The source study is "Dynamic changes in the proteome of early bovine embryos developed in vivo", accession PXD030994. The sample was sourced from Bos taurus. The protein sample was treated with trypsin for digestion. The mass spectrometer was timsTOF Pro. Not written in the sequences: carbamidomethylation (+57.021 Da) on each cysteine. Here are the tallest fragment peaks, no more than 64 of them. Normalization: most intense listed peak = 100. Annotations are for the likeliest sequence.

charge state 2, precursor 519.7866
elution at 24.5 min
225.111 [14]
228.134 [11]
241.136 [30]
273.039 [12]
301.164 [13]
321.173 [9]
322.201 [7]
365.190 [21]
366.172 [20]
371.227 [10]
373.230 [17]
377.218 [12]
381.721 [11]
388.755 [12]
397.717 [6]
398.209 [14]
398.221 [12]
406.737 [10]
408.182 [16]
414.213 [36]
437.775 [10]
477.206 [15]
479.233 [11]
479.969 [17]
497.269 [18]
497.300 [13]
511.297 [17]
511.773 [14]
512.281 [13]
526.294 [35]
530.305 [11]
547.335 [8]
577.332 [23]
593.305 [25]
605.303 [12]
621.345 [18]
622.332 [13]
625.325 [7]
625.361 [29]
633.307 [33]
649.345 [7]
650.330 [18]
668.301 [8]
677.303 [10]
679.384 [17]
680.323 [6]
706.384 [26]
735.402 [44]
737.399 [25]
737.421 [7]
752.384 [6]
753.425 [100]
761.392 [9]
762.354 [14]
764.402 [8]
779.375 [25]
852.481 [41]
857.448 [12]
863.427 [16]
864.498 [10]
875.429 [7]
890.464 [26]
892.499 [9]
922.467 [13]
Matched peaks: 526.294 (y4), 625.361 (y5 +V), 753.425 (y6 +Q), 377.218 (y6++), 852.481 (y7 +V), 414.213 (b3 +WVQ), 650.330 (b5 +VH), 779.375 (b6 +E), 371.227 (y3-H2O), 735.402 (y6-H2O), 633.307 (b5-NH3), 762.354 (b6-NH3), 875.429 (b7-NH3), 365.190 (int(QVH)), 366.172 (int(VHE))
Peptide candidates:
#1 WVQVHELK	secure
PTMs: none
Formula: C49H75N13O12
Monoisotopic mass: 1037.5658 Da
Precursor error: -6.9 ppm
Share of listed intensity explained: 41%
Cleavages seen: 6 of 7
Protein match: Actin-related protein 2/3 complex subunit 1B (ARPC1B, Q58CQ2)
Position in protein: 42-49
Protein's organism: Bos taurus